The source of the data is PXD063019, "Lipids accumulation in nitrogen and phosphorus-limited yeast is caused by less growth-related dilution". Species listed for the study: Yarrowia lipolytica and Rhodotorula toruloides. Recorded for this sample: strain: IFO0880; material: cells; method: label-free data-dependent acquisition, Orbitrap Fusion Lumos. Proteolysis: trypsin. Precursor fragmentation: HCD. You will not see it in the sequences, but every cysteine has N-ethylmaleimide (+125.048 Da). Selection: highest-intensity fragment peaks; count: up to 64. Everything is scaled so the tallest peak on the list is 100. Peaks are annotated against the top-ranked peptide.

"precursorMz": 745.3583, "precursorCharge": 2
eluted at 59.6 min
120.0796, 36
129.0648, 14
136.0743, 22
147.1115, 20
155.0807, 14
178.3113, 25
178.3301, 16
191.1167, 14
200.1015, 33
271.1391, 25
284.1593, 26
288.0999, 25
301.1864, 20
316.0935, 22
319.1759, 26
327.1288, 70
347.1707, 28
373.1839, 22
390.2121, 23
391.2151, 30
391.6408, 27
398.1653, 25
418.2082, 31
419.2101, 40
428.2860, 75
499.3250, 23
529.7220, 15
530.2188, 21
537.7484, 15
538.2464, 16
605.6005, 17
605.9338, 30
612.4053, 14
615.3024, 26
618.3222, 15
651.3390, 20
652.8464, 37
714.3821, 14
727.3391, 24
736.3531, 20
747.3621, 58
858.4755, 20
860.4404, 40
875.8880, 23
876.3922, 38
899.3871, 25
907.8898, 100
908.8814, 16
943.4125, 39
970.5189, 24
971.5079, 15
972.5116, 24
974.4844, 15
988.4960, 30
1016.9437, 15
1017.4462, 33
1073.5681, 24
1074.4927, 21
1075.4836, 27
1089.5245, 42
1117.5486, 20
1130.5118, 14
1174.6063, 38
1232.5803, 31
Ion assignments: y6 = 747.3621 | y7 = 860.4404 | y10 = 1232.5803 | y8 = 988.4960 | y9 = 1117.5486 | precursor-18^2 = 736.3531 | y5 = 618.3222
Leading candidate: GSIDEQIENTLDR (weak, 45%); GSLDEQIENTLDR (weak, 45%)